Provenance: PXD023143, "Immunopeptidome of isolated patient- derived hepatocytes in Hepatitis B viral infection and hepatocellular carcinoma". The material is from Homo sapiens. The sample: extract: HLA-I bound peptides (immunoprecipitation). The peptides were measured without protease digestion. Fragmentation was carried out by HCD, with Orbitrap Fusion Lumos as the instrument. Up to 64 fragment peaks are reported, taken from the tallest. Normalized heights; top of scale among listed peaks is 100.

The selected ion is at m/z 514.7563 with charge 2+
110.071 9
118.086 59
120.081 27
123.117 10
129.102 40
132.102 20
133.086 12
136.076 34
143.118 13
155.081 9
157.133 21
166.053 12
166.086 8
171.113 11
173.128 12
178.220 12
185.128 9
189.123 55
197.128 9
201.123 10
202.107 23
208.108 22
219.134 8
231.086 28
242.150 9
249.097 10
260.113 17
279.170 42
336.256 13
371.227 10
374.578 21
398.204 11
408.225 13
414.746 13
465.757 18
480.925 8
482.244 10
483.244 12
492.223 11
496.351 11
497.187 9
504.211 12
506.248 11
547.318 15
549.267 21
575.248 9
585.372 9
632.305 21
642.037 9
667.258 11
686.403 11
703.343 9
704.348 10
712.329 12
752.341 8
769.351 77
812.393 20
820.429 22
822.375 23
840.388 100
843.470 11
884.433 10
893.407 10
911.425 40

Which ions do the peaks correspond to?
- 840.39: b8
- 769.35: b7
- 118.09: y1
- 189.12: y2
- 911.43: b9
- 136.08: imm Y
- 822.38: b8-H2O
- 549.27: b5
- 812.39: a8
- 504.21: int. PDYGA
- 712.33: b6
- 506.25: precursor-NH3²⁺
- 171.11: y2-H2O
- 893.41: b9-H2O
- 575.25: int. PDYGAA
- 242.15: y3-H2O

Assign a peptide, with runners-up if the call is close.
(-17.03)-QPKPDYGAAV
Confidence in the match: 99%

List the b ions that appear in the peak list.
b5, b6, b7, b8 and b9.

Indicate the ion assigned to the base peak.
mz=840.388; ion=b8; description=the first 8 residues (QPKPDYGA), charge 1+

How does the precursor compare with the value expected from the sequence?
Error in ppm: +0.6 (calculated m/z 514.7560).

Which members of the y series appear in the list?
y1 and y2.